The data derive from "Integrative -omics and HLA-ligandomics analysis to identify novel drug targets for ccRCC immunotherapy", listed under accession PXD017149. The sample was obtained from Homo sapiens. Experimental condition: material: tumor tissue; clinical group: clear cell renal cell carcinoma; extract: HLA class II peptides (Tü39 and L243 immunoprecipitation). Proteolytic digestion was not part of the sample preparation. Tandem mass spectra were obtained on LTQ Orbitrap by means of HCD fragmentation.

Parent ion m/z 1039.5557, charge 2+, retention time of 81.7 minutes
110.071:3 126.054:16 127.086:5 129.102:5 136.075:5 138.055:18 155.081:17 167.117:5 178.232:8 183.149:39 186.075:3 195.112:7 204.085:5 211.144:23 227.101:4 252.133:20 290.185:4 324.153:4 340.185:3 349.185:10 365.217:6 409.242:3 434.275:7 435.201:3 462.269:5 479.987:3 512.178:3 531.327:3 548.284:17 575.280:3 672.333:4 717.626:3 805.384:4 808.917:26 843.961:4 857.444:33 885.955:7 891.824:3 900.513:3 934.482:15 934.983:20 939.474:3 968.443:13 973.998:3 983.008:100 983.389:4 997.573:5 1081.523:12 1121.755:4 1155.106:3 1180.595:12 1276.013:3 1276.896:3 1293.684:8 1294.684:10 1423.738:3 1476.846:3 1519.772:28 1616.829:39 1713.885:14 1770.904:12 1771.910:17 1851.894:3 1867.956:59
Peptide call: LPPGPPPEIVIYQELRME
Reliability: very high, 99%
Modified residues: none
Elemental formula: C96H152N22O27S
Theoretical neutral mass: 2077.0918 Da
Error: +2.4 ppm
Explained intensity: 84%
Bonds covered: 13 of 17
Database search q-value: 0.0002
Source protein: Prostaglandin reductase 1 (PTGR1, Q14914)
Stretches of unproven order: P7-E8, Q13-E14, R16-E18
Ion assignments: 435.201 y3+ +RME | 548.284 y4+ +L | 805.384 y6+ +QE | 968.443 y7+ +Y | 1081.523 y8+ +I | 1180.595 y9+ +V | 1293.684 y10+ +I | 1519.772 y12+ +PE | 1616.829 y13+ +P | 808.917 y13++ | 1713.885 y14+ +P | 857.444 y14++ | 1770.904 y15+ +G | 885.955 y15++ | 1867.956 y16+ +P | 934.482 y16++ | 983.008 y17++ +P | 211.144 b2+ +LP | 365.217 b4+ +PG | 462.269 b5+ +P | 997.573 b10+ | 973.998 y17-H2O++ | 290.185 b3-H2O+ | 183.149 a2+ | 434.275 a5+ | 127.086 internal PG-CO | 155.081 internal PG | 167.117 internal PP-CO | 195.112 internal PP | 227.101 internal PE | 252.133 internal PPG | 324.153 internal PPE | 340.185 internal PEI | 349.185 internal PPGP | 575.280 internal PGPPPE | 136.075 immonium Y | 934.983 y16++ isotope | 1294.684 y10+ isotope | 1771.910 y15+ isotope